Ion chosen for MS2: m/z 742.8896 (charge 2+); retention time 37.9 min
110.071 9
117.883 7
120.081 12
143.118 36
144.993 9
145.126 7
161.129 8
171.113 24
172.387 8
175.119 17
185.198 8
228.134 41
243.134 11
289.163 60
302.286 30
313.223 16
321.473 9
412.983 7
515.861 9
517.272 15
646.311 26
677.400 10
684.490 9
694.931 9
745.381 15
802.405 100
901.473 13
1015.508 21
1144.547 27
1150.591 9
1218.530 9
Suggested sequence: GLGLENVGVEIDNR
Confidence: 99%
Mods: none | Matched intensity: 68% | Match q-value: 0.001 | Precursor neutral mass: 1483.765 Da | Order taken from the database: G1-L2, I11-D12
Fragment annotation:
110.071 9 none
117.883 7 none
120.081 12 none
143.118 36 a2
144.993 9 none
145.126 7 none
161.129 8 none
171.113 24 b2
172.387 8 none
175.119 17 y1
185.198 8 none
228.134 41 b3
243.134 11 LE internal
289.163 60 y2
302.286 30 none
313.223 16 none
321.473 9 none
412.983 7 none
515.861 9 none
517.272 15 y4
646.311 26 y5
677.400 10 none
684.490 9 none
694.931 9 none
745.381 15 y6
802.405 100 y7
901.473 13 y8
1015.508 21 y9
1144.547 27 y10
1150.591 9 none
1218.530 9 none

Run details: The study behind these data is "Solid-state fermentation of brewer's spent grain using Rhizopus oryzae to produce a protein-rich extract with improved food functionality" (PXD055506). Species listed for the study: Hordeum vulgare and Rhizopus arrhizus. Recorded for this sample: treatment: solid-state fermentation with Rhizopus oryzae; material: brewer's spent grain. Digestion protease: trypsin. Instrument: Q Exactive HF; fragmentation: HCD.